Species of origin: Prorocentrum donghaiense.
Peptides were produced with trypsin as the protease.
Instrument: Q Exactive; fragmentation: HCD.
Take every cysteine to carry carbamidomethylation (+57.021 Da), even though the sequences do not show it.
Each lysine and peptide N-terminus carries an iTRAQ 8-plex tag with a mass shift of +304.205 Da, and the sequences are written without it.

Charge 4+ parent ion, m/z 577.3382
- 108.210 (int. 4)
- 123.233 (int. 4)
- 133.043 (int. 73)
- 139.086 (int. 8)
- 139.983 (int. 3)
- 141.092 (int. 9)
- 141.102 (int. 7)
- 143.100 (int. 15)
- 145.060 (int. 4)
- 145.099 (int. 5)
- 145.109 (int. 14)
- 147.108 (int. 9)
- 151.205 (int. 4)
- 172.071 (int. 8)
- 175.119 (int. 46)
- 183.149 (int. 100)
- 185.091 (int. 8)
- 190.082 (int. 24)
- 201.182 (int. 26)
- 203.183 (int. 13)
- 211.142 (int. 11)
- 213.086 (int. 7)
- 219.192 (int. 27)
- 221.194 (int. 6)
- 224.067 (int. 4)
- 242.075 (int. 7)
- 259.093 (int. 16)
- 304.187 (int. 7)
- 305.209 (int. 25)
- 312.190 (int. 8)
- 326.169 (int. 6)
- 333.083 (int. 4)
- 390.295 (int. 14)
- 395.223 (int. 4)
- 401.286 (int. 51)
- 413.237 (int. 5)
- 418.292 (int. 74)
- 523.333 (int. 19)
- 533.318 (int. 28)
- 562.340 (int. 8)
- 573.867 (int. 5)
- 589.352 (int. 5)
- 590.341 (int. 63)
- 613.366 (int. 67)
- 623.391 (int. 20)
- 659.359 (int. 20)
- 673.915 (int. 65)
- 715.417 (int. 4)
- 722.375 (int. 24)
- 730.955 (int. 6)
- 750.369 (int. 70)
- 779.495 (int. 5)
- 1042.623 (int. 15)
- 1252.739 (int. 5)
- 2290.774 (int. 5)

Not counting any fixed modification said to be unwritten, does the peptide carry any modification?
Yes. Present: deamidation on N2.

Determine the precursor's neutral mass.
By the relation M = (m/z − 1.00728) × 4, M is 2305.324 Da.

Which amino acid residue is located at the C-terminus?
Arginine, symbol R.

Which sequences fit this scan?
IN(+0.98)GCPITTVKPDILR (high)

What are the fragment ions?
Imm-C(cam)	133.043
y1	175.119
PI-CO internal	183.149
PD-CO internal	185.091
PI internal	211.142
PD internal	213.086
intact tag	305.209
PIT internal	312.190
PDI internal	326.169
N(+0.98)GC internal	333.083
a1	390.295
y3	401.286
PITT internal	413.237
b1	418.292
y6++	523.333
b2	533.318
a3	562.340
b3	590.341
y5	613.366
y8++	623.391
y9++	673.915
a4	722.375
b4	750.369

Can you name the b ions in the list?
b1, b2, b3 and b4.

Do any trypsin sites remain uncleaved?
Missed cleavages: none.